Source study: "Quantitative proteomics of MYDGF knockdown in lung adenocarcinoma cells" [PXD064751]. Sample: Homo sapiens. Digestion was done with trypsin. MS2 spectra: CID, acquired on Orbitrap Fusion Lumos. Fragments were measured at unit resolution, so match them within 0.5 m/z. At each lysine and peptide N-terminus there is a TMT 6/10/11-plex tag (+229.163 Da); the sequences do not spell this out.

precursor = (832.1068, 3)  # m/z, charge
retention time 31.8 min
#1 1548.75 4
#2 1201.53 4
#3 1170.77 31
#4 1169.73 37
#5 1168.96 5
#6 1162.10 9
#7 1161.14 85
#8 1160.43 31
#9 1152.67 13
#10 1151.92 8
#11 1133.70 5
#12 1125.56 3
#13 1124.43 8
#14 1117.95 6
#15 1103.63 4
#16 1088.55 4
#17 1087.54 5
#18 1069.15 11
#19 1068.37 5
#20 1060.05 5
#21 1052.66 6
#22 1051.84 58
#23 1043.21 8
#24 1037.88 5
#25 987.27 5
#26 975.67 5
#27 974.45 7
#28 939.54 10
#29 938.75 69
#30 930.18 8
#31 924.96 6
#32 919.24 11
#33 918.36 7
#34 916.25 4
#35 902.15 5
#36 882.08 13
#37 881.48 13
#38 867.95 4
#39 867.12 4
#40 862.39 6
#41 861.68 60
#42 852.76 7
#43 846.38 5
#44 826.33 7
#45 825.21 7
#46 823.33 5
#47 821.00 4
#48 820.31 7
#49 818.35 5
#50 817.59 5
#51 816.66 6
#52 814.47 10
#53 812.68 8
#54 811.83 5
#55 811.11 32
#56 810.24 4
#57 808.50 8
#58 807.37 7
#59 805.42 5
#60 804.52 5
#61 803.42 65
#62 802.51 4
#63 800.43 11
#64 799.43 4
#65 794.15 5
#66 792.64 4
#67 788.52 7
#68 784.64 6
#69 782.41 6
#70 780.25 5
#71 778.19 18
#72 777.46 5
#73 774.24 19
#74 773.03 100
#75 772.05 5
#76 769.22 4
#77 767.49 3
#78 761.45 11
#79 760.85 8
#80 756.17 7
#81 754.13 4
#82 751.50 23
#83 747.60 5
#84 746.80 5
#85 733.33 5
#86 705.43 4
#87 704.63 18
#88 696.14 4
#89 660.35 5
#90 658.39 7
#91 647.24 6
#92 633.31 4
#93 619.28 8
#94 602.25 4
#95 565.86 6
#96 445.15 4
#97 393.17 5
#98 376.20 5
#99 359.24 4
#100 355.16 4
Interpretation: EGLEDKYNLQLNPEW[Dioxidation]R
Confidence in the match: high, 90%
Competing matches: none
Modifications: dioxidation on W15
Calculated mass: 2493.2905 Da
Bond coverage: 11 of 15
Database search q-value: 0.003
Neutral mass: 2493.299 Da
Peaks accounted for:
b12²⁺ 938.75
y11²⁺ 861.68
b14²⁺ 1051.84
b15²⁺ 1160.43
b8²⁺ 704.63
b11²⁺ 881.48
y12²⁺ 919.24
b9²⁺ 760.85
y4 619.28
b4 658.39
y7 974.45
y5 733.33
y8 1087.54
y6 846.38
y2 393.17
y8 13C 1088.55
b1 359.24
y9 1201.53